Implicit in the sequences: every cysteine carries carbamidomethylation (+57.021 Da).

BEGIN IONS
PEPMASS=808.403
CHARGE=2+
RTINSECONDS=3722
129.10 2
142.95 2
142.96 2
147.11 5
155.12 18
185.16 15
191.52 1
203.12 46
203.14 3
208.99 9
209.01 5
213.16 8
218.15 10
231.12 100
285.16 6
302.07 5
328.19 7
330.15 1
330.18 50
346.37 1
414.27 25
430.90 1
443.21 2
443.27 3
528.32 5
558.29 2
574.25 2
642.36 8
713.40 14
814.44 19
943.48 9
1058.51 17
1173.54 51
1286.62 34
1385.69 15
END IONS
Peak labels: b(2) 231.12, y(11) 1173.54, b(3) 330.18, a(2) 203.12, y(12) 1286.62, y(4) 414.27, y(8) 814.44, y(10) 1058.51, internal VI-CO 185.16, y(13) 1385.69, y(7) 713.40, y(2) 218.15, y(9) 943.48, internal VI 213.16, y(6) 642.36, internal VID 328.19, y(1) 147.11, y(5) 528.32, b(4) 443.27, internal VIDD 443.21, b(5) 558.29, y(1)-H2O 129.10
Interpretation: VMVIDDETANNPVAK
Chance of being right: 0.99
Elemental formula: C68H114N18O25S; Backbone bonds with an ion: 12 of 14; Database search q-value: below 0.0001; Organism: Liquorilactobacillus hordei; Order not shown by the fragments: V1-M2, P12-V13

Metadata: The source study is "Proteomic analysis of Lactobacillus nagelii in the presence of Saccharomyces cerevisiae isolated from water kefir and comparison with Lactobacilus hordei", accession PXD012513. Sample details: organism: Liquorilactobacillus hordei; strain: TMW 1.1822; material: whole culture cells; treatment: none (single culture); time: 10 hour; medium: water kefir medium. Enzyme used for proteolysis: trypsin. Fragmentation by HCD; spectra measured on Q Exactive HF.